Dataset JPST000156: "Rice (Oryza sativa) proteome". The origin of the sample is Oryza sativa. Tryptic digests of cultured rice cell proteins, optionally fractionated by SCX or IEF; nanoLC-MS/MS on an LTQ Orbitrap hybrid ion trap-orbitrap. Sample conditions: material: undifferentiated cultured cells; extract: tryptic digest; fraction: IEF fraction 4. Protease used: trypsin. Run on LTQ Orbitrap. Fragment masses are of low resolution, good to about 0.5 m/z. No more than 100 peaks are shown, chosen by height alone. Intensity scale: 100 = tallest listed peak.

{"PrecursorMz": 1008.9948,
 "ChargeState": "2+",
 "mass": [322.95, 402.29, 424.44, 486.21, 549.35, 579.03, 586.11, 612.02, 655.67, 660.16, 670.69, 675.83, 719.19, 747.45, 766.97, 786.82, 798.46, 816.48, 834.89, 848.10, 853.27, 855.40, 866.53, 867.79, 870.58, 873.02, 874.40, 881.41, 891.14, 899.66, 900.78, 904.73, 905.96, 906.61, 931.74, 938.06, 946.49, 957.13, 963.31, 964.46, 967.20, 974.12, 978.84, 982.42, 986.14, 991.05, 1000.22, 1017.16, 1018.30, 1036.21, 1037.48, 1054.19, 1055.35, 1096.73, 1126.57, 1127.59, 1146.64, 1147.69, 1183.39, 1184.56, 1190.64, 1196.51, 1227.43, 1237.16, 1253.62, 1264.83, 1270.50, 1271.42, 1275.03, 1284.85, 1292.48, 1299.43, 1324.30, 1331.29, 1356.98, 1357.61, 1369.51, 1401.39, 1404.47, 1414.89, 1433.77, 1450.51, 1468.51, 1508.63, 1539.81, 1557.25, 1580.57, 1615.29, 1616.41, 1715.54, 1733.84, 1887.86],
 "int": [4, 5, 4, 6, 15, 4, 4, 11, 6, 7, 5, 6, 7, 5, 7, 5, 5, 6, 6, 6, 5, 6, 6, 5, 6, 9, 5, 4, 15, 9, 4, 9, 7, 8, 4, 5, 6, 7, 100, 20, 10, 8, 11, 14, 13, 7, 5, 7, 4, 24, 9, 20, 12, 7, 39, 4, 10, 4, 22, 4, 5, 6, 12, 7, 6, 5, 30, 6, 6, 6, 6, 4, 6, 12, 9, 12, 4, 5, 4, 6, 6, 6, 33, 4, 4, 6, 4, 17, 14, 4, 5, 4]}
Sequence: AFAGIAESSGYPFAVM(ox)PSAK
Confidence in the match: 99%
Molecular formula: C92H137N21O28S
Mass error: +4.4 ppm
Intensity explained: 48%
Backbone bonds with an ion: 9 of 19
Residues the ladder does not order: A1-F2, A3-E7, P12-A14, P17-K20
Assigned peaks: 549.35 [y5]; 660.16 [b7]; 891.14 [b10]; 899.66 [y18++]; 963.31 [y9]; 964.46 [y9 isotope]; 1036.21 [b11-H2O]; 1054.19 [b11]; 1055.35 [b11 isotope]; 1126.57 [y10]; 1127.59 [y10 isotope]; 1183.39 [y11]; 1184.56 [y11 isotope]; 1270.50 [y12]; 1271.42 [y12 isotope]; 1357.61 [y13]; 1369.51 [b14]; 1450.51 [b15-H2O]; 1468.51 [b15]; 1615.29 [b16]; 1616.41 [b16 isotope]